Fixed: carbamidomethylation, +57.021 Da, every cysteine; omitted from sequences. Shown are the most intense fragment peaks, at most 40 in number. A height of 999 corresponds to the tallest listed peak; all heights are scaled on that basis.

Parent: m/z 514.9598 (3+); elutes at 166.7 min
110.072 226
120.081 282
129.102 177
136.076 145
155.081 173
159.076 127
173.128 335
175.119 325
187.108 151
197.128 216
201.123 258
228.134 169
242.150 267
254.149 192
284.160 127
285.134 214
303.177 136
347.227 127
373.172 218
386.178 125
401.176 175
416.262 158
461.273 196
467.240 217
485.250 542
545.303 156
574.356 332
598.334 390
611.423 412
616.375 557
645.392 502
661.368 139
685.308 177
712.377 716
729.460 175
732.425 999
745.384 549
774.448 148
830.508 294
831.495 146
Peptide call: HFTVLNVSALNSLK
ID confidence: near certain
Elemental formula: C70H115N19O20 | Calculated monoisotopic mass: 1541.8566 Da | Bond coverage: 10 of 13 | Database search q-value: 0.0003 | Residues whose order the peaks leave open: H1-F2, S12-K14
Annotated peaks: {"y3": 347.227, "y4": 461.273, "y5": 574.356, "y6": 645.392, "y7": 732.425, "y8": 831.495, "b2": 285.134, "b3": 386.178, "b4": 485.250, "b5": 598.334, "b6": 712.377, "y1-H2O": 129.102, "b4-H2O": 467.240, "int SA": 159.076, "int TV-CO": 173.128, "int VS": 187.108, "int TV": 201.123, "int LN": 228.134, "immonium H": 110.072, "immonium F": 120.081}

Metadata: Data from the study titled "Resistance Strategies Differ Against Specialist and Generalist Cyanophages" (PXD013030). Sample conditions: organism: Synechococcus; treatment: cyanophage infection. Cleavage enzyme: trypsin. Acquired on Q Exactive with HCD.